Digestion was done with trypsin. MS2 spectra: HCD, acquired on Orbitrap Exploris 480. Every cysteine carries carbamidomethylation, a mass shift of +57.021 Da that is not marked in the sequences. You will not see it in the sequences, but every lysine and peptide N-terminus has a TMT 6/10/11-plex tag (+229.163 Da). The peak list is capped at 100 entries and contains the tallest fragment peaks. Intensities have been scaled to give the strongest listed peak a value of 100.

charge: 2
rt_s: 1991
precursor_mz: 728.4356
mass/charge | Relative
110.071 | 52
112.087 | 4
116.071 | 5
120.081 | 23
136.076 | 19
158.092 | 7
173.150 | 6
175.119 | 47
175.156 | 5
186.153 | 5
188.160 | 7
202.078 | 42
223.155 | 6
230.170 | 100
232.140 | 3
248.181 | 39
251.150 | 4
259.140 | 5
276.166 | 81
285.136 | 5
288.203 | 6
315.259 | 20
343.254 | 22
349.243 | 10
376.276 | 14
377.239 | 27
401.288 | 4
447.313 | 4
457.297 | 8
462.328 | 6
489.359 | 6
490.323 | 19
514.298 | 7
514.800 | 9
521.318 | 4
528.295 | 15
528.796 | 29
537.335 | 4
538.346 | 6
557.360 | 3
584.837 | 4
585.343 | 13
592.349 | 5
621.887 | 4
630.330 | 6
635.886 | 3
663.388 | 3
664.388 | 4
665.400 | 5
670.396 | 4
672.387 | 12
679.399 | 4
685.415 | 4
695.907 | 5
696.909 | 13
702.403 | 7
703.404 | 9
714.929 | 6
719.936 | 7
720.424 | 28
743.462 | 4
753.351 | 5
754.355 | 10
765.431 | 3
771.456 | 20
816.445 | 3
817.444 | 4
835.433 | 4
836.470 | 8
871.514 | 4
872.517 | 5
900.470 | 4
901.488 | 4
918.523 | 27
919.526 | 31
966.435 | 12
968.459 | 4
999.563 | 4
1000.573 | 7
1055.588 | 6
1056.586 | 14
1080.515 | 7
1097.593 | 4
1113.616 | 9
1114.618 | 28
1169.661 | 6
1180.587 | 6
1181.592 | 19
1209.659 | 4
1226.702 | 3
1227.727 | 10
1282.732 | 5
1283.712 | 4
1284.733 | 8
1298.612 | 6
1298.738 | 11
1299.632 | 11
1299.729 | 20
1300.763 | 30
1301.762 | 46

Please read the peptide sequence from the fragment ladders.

The neutral mass is 1454.857 Da for the 2+ precursor at m/z 728.4356.

The y-ion series, read from the C-terminus, with a start of 19.018 (water plus a proton):
y1 175.119: +156.101 = R
y2 288.203: +113.084 = L/I
y3 401.288: +113.085 = L/I
y4 538.346: +137.058 = H
y5 685.415: +147.069 = F
y(n) 871.514: +186.099 = a mass that would fit W, or S + V
y(n) 1113.616: +242.102 = a mass that would fit N + Q
The gap from the last y ion to the whole peptide (MH+) is 342.25, which corresponds to L/I with the terminal +229.16

b series, read from the N-terminus, beginning at a proton (1.007):
b1 343.254: +342.247 = L/I with the terminal +229.16
b2 457.297: +114.043 = N
b4 672.387: +215.090 = a mass that would fit N + T, or Q + S
b5 771.456: +99.069 = V
b6 918.523: +147.067 = F
b7 1055.588: +137.065 = H
The last b ion falls 382.27 short of MH+ minus water, which corresponds to a gap, not read here

b 457.297 plus y 871.514 differs from the neutral mass plus two protons by 128.06 = Q
b 672.387 plus y 871.514 differs from the neutral mass plus two protons by 87.03 = S

The spectrum is assigned to LNQSVFHIIR, calculated mass 1454.856 Da. Telling L from I takes more than these masses.

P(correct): 0.99
Interpreted peaks: 110.071: immonium H; 112.087: immonium R-NH3; 120.081: immonium F; 158.092: y1-NH3; 175.119: y1; 230.170: intact tag; 288.203: y2; 315.259: a1; 343.254: b1; 401.288: y3; 457.297: b2; 521.318: y4-NH3; 528.295: b7(2+); 538.346: y4; 557.360: a3; 584.837: b8(2+); 672.387: b4; 685.415: y5; 743.462: a5; 771.456: b5; 871.514: y7; 918.523: b6; 1055.588: b7; 1113.616: y9